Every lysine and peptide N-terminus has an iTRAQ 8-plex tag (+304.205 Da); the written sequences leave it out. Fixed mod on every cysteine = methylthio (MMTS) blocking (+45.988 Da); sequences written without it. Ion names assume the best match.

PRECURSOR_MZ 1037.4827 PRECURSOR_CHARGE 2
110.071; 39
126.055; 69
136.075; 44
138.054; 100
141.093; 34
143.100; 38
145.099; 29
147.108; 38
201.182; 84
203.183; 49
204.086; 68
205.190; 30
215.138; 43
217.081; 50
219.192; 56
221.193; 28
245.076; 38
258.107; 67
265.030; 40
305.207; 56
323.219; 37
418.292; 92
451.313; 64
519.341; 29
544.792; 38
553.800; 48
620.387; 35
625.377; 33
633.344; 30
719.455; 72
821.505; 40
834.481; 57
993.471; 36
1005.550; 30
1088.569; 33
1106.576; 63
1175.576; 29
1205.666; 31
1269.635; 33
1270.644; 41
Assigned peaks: 418.292 is b1 +L, 519.341 is b2 +T, 620.387 is b3 +T, 719.455 is b4 +V, 834.481 is b5 +N[Deamidated], 1005.550 is b7 +GN, 1205.666 is b9 +TV, 217.081 is y2-H2O
ID: LTTVN[Deamidated]GNTVQEICDES
Conf.: fairly confident
Modifications: deamidation on N5
Calculated monoisotopic mass: 2072.9549 Da
Error: -1.9 ppm
Intensity explained: 21%
Bond coverage: 7 of 15
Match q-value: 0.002
From protein: Dihydropteridine reductase (QDPR, A0A0V1ET75)
Protein positions: 223-238
Measured neutral mass: 2072.951 Da

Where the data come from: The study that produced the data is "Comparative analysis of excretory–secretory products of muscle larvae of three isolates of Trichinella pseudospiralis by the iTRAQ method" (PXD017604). The specimen is from Trichinella pseudospiralis. Sample conditions: material: excretory-secretory products of muscle larvae; time: muscle larva stage; isolates mixed: USA, Australia, Russia (2 channels each). Proteins were subjected to digestion with trypsin. The instrument used was Q Exactive.